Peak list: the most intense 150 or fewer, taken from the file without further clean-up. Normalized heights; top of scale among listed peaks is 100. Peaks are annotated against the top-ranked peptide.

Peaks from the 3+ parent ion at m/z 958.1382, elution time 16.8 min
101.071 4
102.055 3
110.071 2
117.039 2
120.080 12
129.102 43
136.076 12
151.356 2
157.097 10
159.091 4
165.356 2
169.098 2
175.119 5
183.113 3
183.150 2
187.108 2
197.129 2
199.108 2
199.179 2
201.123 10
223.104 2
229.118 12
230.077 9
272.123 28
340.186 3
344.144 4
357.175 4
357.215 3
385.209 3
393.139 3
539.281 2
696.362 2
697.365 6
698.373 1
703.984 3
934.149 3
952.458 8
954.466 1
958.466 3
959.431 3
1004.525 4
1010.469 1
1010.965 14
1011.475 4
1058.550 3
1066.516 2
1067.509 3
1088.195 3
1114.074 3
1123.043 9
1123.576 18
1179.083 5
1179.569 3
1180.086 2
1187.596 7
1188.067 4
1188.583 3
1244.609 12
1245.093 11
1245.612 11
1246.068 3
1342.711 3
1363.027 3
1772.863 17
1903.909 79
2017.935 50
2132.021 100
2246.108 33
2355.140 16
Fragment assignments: y1 = 175.119, y11(2+) = 697.365, y14 = 1772.863, y15 = 1903.909, y15(2+) = 952.458, y17 = 2132.021, y17(2+) = 1066.516, y20(2+) = 1244.609, b2 = 157.097, b3 = 272.123, b4 = 385.209, y8-NH3 = 1004.525, y19-H2O = 2355.140, a2 = 129.102, a4 = 357.215, int(DL-CO) = 201.123, int(DL) = 229.118, int(DLD) = 344.144, int(LDQ) = 357.175, imm. Q = 101.071, imm. E = 102.055, imm. Y = 136.076
Shortlist: {"GVDLDQLLDMSYEQLMQLYSARQR": "high, 90%"}
Molecular formula: C123H198N34O41S2
Cleavages seen: 8 of 23
From protein: Small ribosomal subunit protein uS19 (Rps15, P62843)
Neutral mass: 2871.393 Da
Residues whose order the peaks leave open: G1-V2, D5-L7, L8-D9, S11-E13, Q14-Q23

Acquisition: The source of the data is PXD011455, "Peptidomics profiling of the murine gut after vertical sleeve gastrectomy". Sample from Mus musculus. Recorded for this sample: extract: 80% acetonitrile supernatant, HLB solid phase extraction, reduced and alkylated peptides. The analysis was done without digesting the sample with a protease. These spectra were measured on Q Exactive.